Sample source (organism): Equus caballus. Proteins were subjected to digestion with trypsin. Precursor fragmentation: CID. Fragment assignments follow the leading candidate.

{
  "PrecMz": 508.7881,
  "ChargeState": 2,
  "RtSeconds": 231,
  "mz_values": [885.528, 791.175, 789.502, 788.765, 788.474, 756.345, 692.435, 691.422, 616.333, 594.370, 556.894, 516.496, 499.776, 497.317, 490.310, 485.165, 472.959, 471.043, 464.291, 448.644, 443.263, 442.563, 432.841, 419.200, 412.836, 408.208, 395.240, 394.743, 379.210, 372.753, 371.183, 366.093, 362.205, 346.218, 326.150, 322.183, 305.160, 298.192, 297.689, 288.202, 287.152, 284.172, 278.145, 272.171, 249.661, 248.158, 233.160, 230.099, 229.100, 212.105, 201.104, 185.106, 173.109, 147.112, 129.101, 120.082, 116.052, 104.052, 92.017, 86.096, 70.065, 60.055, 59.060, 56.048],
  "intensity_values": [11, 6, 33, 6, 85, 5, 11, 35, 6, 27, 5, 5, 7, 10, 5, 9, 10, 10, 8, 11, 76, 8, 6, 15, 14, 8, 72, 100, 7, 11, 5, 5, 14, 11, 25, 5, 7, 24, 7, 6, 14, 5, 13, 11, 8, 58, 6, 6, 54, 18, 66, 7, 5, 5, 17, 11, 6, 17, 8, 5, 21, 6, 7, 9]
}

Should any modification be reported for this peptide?
The answer is no.

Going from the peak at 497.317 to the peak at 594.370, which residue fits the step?
For a gap of 97.053, the match is proline (P), with residue mass 97.053.

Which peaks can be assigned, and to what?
{"imm(P)": 70.065, "imm(M)": 104.052, "a2": 201.104, "b2": 229.100, "y2": 272.171, "y5^2+": 297.689, "b3": 326.150, "y6^2+": 346.218, "y7^2+": 394.743, "y8^2+": 443.263, "y4": 497.317, "p-H2O^2+": 499.776, "y5": 594.370, "y6": 691.422, "y7": 788.474, "y8": 885.528}

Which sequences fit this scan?
MPPPPPKPR
Confidence: confident

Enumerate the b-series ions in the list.
b2 and b3.

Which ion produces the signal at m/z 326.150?
m/z 326.150 corresponds to b3, i.e. the first 3 residues (MPP), charge 1+.

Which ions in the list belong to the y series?
y2, y4, y5, y6, y7 and y8.